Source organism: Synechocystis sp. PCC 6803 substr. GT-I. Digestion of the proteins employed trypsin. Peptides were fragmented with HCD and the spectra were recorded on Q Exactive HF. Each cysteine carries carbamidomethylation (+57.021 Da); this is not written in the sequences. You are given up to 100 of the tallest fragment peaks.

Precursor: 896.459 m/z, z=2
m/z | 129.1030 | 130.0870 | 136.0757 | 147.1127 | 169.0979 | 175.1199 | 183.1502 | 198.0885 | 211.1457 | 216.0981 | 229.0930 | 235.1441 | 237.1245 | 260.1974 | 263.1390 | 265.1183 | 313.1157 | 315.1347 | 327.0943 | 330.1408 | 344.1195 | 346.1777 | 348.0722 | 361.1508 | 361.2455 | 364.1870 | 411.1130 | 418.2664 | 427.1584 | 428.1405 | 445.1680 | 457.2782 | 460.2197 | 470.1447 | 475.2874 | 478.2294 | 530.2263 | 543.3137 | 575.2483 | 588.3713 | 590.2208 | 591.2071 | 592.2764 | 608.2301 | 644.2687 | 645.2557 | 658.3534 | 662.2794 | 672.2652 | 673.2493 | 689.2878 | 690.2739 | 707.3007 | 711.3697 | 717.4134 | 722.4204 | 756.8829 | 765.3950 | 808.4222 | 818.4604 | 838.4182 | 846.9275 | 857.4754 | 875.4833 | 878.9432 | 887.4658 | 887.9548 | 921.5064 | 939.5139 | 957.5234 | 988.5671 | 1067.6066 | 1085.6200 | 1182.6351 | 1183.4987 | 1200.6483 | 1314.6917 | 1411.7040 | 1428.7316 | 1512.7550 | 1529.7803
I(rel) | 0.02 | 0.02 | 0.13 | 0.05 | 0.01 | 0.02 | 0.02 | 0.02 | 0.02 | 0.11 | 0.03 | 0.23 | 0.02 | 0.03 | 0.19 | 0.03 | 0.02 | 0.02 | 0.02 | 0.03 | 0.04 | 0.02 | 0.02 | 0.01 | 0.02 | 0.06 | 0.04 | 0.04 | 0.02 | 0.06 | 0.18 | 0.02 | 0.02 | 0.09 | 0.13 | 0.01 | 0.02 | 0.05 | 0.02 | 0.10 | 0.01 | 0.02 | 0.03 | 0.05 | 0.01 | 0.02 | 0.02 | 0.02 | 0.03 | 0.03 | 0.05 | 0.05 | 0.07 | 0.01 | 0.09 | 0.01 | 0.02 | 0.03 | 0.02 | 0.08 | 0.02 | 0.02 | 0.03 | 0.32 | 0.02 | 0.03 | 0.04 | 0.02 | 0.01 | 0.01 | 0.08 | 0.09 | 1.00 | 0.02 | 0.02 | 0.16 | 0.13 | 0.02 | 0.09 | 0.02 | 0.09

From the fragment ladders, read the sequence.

The precursor m/z of 896.459 at charge 2+ translates to a neutral mass of 1790.903 Da.

For the y series, read from the C-terminus and start from water plus a proton (19.018):
y1 147.1127: +128.0949 = K
y2 260.1974: +113.0847 = L/I
y3 361.2455: +101.0481 = T
y4 418.2664: +57.0209 = G
y5 475.2874: +57.0210 = G
y6 588.3713: +113.0839 = L/I
y7 717.4134: +129.0421 = E
y8 818.4604: +101.0470 = T
y9 875.4833: +57.0229 = G
y10 988.5671: +113.0838 = L/I
y11 1085.6200: +97.0529 = P
y12 1200.6483: +115.0283 = D
y13 1314.6917: +114.0434 = N
y14 1428.7316: +114.0399 = N
y15 1529.7803: +101.0487 = T
From the last y ion to the whole peptide (MH+): 262.13 = a gap that may be V + Y (this step gives no order)

b series read N-terminus first; origin at a proton (1.007):
b2 263.1390: +262.1317 = a gap that may be V + Y (this step gives no order)
b3 364.1870: +101.0480 = T
b4 478.2294: +114.0424 = N
b5 592.2764: +114.0470 = N
b6 707.3007: +115.0243 = D

The steps fix <262.1317>TNNDPLGTELGGTLK, where a mass stands for residues that they leave open. Mass does not tell L from I, so L stands for either.

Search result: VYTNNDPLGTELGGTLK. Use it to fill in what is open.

VY weighs 262.132, for the gap of 262.1317.
Calculated mass 1790.905 Da; observed 1790.903 Da.

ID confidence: near certain
Assigned peaks: y1-H2O = 129.1030 | y1-NH3 = 130.0870 | imm(Y) = 136.0757 | y1 = 147.1127 | int PL-CO = 183.1502 | int TN-H2O = 198.0885 | int PL = 211.1457 | int TN = 216.0981 | int NN = 229.0930 | a2 = 235.1441 | int YT-CO = 237.1245 | y2 = 260.1974 | b2 = 263.1390 | int YT = 265.1183 | int TNN = 330.1408 | int NND = 344.1195 | b3-H2O = 346.1777 | y3 = 361.2455 | b3 = 364.1870 | y4 = 418.2664 | int TNND = 445.1680 | y5-H2O = 457.2782 | b4-H2O = 460.2197 | y5 = 475.2874 | b4 = 478.2294 | y11^2+ = 543.3137 | b5-NH3 = 575.2483 | y6 = 588.3713 | b5 = 592.2764 | b6-H2O = 689.2878 | b6-NH3 = 690.2739 | b6 = 707.3007 | y7 = 717.4134 | y15-NH3^2+ = 756.8829 | y15^2+ = 765.3950 | y8 = 818.4604 | y16-NH3^2+ = 838.4182 | y16^2+ = 846.9275 | y9-H2O = 857.4754 | y9 = 875.4833 | prec-NH3^2+ = 887.9548 | y10 = 988.5671 | y11-H2O = 1067.6066 | y11 = 1085.6200 | y12-H2O = 1182.6351 | y12 = 1200.6483 | y13 = 1314.6917 | y14-NH3 = 1411.7040 | y14 = 1428.7316 | y15-NH3 = 1512.7550 | y15 = 1529.7803